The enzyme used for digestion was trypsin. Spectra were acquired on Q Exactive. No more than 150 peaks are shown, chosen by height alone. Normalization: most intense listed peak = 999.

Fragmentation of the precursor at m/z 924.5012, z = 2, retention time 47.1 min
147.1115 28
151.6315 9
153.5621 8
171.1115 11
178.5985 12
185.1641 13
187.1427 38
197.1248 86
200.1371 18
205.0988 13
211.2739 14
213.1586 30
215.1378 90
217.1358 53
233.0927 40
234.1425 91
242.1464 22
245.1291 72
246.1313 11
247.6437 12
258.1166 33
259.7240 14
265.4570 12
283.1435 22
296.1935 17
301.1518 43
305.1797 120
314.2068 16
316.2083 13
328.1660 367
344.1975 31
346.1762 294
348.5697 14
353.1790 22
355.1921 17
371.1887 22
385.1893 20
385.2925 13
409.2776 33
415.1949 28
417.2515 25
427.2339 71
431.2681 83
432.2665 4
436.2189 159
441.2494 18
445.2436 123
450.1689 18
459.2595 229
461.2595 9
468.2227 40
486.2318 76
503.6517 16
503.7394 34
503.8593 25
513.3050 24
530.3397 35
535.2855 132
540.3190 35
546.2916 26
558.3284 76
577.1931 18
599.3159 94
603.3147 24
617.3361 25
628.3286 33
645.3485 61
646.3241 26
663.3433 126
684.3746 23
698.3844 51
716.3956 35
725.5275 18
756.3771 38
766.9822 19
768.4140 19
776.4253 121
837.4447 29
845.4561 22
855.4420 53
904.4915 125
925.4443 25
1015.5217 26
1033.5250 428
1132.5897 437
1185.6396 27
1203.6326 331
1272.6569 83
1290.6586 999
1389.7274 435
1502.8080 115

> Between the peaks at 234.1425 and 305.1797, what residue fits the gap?
Gap 71.0372: alanine (A), residue mass 71.0371.

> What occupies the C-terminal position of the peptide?
K = lysine.

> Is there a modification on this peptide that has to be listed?
No, nothing to report.

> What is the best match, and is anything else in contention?
LTMLVSAVEQLQVMASK (prob. 0.99)

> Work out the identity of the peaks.
147.1115: y1, 171.1115: int. AV, 185.1641: int. LV-CO, 187.1427: a2, 197.1248: b2-H2O, 205.0988: int. TM-CO, 213.1586: int. LV, 215.1378: b2, 217.1358: int. ML-CO, 233.0927: int. TM, 234.1425: y2, 242.1464: int. QL, 245.1291: int. ML, 246.1313: int. ML isotope, 305.1797: y3, 328.1660: b3-H2O, 344.1975: int. MLV, 346.1762: b3, 353.1790: int. EQL-H2O, 371.1887: int. EQL, 431.2681: a4, 436.2189: y4, 441.2494: b4-H2O, 445.2436: int. TMLV, 459.2595: b4, 535.2855: y5, 540.3190: b5-H2O, 558.3284: b5, 663.3433: y6, 698.3844: b7-H2O, 716.3956: b7, 776.4253: y7, 904.4915: y8, 1015.5217: y9-H2O, 1033.5250: y9, 1132.5897: y10, 1185.6396: b11, 1203.6326: y11, 1272.6569: y12-H2O, 1290.6586: y12, 1389.7274: y13, 1502.8080: y14

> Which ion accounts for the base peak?
The ion observed at m/z 1290.6586 is y12. It represents the last 12 residues (SAVEQLQVMASK), charge 1+.

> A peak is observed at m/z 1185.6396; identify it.
The peak at m/z 1185.6396 belongs to b11, i.e. the first 11 residues (LTMLVSAVEQL), charge 1+.

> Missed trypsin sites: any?
There are none.